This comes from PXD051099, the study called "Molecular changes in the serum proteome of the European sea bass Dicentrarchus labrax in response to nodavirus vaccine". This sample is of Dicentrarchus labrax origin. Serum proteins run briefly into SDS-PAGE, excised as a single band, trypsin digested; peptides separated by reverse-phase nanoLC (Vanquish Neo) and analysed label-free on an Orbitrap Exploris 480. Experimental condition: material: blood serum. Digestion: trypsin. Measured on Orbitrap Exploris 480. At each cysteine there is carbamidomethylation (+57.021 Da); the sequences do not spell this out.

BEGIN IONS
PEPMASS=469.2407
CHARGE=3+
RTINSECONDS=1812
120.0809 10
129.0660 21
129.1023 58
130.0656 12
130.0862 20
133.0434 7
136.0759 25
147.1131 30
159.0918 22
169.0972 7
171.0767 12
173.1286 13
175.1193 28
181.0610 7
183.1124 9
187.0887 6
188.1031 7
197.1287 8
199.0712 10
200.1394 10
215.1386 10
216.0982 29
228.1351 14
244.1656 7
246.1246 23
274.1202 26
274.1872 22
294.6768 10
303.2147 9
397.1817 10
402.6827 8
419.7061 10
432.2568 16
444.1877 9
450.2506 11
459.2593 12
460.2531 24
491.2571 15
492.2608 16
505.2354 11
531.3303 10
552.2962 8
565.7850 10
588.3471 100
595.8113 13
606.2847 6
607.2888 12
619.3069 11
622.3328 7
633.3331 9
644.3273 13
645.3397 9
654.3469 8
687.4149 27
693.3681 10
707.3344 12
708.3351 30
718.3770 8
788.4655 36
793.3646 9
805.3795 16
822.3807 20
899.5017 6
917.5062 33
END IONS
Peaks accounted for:
| m/z | ion |
|---|---|
| 129.1023 | y1-H2O |
| 130.0862 | y1-NH3 |
| 147.1131 | y1 |
| 159.0918 | immonium W |
| 188.1031 | a2 |
| 199.0712 | b2-NH3 |
| 216.0982 | b2 |
| 246.1246 | SW-CO internal |
| 274.1202 | SW internal |
| 294.6768 | y5++ |
| 303.2147 | y2 |
| 432.2568 | y3 |
| 450.2506 | y8-H2O++ |
| 459.2593 | y8++ |
| 531.3303 | y4 |
| 552.2962 | y9++ |
| 588.3471 | y5 |
| 595.8113 | y10++ |
| 644.3273 | y11-NH3++ |
| 687.4149 | y6 |
| 788.4655 | y7 |
| 899.5017 | y8-H2O |
| 917.5062 | y8 |
First choice: TNSWETVGVERK
Match probability: 0.99
Modified residues: none | Formula: C60H96N18O21 | Calculated monoisotopic mass: 1404.6997 Da | Precursor error: +0.4 ppm | Share of listed intensity explained: 51% | Protein match: Complement component c3b, tandem duplicate 1 (LOC127354096, A0A8C4GSL5) | Residues: 1144-1155 | Neutral mass: 1404.700 Da | Stretches of unproven order: T1-N2